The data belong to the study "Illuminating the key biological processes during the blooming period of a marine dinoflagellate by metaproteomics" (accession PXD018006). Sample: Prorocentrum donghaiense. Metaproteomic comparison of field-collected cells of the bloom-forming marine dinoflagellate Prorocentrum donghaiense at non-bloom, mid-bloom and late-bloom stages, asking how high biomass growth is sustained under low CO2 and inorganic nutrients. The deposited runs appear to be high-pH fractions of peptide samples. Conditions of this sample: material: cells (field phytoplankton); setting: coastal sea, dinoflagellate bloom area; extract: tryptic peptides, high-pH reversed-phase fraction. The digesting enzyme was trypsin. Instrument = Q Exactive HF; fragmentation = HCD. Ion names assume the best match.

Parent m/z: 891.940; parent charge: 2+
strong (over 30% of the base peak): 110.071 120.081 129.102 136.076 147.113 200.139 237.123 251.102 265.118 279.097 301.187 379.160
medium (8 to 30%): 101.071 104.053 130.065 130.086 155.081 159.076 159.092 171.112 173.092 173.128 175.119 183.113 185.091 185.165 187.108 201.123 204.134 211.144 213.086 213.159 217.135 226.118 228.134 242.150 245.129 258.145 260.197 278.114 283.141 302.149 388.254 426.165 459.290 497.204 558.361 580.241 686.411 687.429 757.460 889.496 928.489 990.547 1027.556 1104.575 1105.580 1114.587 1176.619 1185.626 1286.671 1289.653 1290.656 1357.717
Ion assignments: immonium H (110.071); immonium F (120.081); y1-H2O (129.102); y1-NH3 (130.086); immonium Y (136.076); y1 (147.113); int. PG (155.081); int. AS (159.076); int. AT (173.092); y2-NH3 (187.108); y2 (204.134); a2 (251.102); int. ASV (258.145); b2 (279.097); y3 (301.187); b3 (426.165); b4 (497.204); b5-H2O (580.241); y8 (928.489); y9 (1027.556); y10 (1114.587); y11 (1185.626); y12 (1286.671); y13 (1357.717)
Rank 1: DYFATASVELFTHPGK 99%
Modifications: none; Share of listed intensity explained: 48%; Cleavages seen: 10 of 15; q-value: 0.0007; From protein: Uncharacterized protein (PCOR1329_LOCUS66522, A0ABN9WI98); Neutral mass: 1781.865 Da